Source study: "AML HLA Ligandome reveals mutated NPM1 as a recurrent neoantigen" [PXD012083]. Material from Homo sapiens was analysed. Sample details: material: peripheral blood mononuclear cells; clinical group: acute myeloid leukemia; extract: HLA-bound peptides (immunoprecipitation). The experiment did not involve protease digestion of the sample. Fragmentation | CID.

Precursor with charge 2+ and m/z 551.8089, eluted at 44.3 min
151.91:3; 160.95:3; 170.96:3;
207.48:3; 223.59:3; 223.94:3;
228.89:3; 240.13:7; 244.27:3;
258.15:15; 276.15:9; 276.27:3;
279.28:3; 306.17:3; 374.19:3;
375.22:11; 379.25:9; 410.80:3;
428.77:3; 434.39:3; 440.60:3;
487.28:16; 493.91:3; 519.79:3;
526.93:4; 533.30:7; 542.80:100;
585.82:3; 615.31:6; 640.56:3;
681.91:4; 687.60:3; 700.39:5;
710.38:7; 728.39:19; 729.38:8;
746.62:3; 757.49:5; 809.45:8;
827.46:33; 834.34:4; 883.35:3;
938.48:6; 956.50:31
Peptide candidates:
* ETDRILVEK [99%]
Monoisotopic mass: 1101.6030 Da; Mass error: +0.2 ppm; Bond coverage: 6 of 8; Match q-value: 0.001; From protein: ER membrane protein complex subunit 4 (EMC4, Q5J8M3); Protein positions: 59-67; Measured neutral mass: 1101.603 Da; Order taken from the database: T2-D3, R4-I5
Peak annotations:
542.80  p-H2O^2+
827.46  b7
956.50  b8
728.39  b6
487.28  y8^2+
258.15  y2-H2O
375.22  y3
276.15  y2
379.25  y6^2+
809.45  b7-H2O
710.38  b6-H2O
938.48  b8-H2O
615.31  b5
700.39  a6
757.49  y6